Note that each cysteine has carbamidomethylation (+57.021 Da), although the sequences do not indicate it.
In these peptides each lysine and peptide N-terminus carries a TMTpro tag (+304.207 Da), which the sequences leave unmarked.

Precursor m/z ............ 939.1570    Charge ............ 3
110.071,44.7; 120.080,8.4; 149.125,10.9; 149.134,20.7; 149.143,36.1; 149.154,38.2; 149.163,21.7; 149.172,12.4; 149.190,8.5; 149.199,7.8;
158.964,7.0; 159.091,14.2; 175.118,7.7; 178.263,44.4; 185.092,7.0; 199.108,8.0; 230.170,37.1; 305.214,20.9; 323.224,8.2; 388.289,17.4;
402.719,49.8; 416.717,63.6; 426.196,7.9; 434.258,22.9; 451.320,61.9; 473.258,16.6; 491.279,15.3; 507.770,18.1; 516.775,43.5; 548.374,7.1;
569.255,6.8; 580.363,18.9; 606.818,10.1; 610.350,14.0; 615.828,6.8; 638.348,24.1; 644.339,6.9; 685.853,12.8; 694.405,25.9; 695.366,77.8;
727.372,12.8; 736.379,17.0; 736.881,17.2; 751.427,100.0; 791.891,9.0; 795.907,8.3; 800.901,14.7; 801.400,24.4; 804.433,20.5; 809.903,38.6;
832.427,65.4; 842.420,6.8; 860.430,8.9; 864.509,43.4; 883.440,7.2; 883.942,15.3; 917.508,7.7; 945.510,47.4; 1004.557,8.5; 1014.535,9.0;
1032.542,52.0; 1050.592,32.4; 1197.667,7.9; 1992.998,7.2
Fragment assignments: 451.320: y1, 580.363: y2, 694.405: y3, 751.427: y4, 864.509: y5, 1050.592: y6, 1197.667: y7, 434.258: b1, 491.279: b2, 638.348: b3, 695.366: b4, 832.427: b5, 416.717: b5++, 945.510: b6, 473.258: b6++, 1032.542: b7, 516.775: b7++, 615.828: b9++, 644.339: b10++, 809.903: b13++, 883.440: b14++, 883.942: y13-NH3++, 1014.535: b7-H2O, 507.770: b7-H2O++, 606.818: b9-H2O++, 685.853: b11-H2O++, 736.379: b12-H2O++, 800.901: b13-H2O++, 610.350: a3, 804.433: a5, 185.092: int. SP, 199.108: int. PT, 110.071: immonium H, 120.080: immonium F, 159.091: immonium W, 305.214: whole tag, 736.881: b12-H2O++ isotope, 801.400: b13-H2O++ isotope
Peptide: EGFGHLSPTGTTEFWLGNEK (99%)
Calculated monoisotopic mass: 2814.4474 Da | Error: +0.6 ppm | Share of listed intensity explained: 72% | Backbone bonds with an ion: 16 of 19 | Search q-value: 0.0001 | Taxon: Mus musculus | Observed mass: 2814.449 Da | Residues whose order the peaks leave open: P8-T9, T11-E13

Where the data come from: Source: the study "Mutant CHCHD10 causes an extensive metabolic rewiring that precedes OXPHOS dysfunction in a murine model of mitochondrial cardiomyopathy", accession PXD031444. In terms of species, the sample is from Mus musculus. Sample details: material: heart. enzyme=trypsin. How were the spectra acquired? On Orbitrap Fusion Lumos, using HCD.